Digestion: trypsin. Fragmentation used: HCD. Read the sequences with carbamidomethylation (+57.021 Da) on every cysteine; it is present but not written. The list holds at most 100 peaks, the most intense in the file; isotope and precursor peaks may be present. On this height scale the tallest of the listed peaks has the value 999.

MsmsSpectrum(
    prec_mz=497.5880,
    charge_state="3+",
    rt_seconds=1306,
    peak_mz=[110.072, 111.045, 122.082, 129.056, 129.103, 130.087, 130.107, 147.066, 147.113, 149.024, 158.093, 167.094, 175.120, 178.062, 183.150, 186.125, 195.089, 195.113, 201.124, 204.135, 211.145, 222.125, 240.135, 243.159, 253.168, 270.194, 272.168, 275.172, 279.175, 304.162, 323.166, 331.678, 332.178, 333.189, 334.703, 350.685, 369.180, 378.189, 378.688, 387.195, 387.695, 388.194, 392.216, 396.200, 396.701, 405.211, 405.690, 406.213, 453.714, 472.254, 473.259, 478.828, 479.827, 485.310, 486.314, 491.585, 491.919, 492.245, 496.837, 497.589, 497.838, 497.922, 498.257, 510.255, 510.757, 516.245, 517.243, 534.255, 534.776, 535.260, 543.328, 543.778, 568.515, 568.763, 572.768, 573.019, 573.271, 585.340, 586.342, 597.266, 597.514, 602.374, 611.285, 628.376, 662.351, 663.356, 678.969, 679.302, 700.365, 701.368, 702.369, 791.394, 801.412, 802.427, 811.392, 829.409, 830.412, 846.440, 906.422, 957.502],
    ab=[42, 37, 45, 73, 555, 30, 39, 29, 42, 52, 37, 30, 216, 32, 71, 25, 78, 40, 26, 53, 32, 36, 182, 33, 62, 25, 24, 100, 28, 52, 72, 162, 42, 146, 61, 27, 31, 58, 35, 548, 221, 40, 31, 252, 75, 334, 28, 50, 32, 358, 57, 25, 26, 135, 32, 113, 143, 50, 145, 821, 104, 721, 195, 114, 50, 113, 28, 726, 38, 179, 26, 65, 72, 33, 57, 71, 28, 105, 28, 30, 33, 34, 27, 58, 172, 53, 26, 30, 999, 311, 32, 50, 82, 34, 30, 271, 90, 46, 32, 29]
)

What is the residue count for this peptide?
A total of 12 residues.

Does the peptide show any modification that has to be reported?
No, none.

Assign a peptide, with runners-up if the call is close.
LRSDLDEKETER, probability 0.99

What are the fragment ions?
175.120 y1, 304.162 y2, 405.211 y3, 534.255 y4, 662.351 y5, 331.678 y5^2+, 791.394 y6, 396.200 y6^2+, 906.422 y7, 453.714 y7^2+, 510.255 y8^2+, 611.285 y10^2+, 270.194 b2, 472.254 b4, 585.340 b5, 700.365 b6, 350.685 b6^2+, 829.409 b7, 957.502 b8, 543.778 b9^2+, 158.093 y1-NH3, 516.245 y4-H2O, 323.166 y5-NH3^2+, 253.168 b2-NH3, 811.392 b7-H2O, 534.776 b9-H2O^2+, 801.412 a7, 491.585 prec-H2O^3+, 497.589 prec^3+, 332.178 y5^2+ 13C, 396.701 y6^2+ 13C, 406.213 y3 13C, 473.259 b4 13C, 491.919 prec-H2O^3+ 13C, 497.922 prec^3+ 13C, 498.257 prec^3+ 13C2, 510.757 y8^2+ 13C, 517.243 y4-H2O 13C, 535.260 y4 13C, 586.342 b5 13C, 663.356 y5 13C, 701.368 b6 13C, 702.369 b6 13C2, 830.412 b7 13C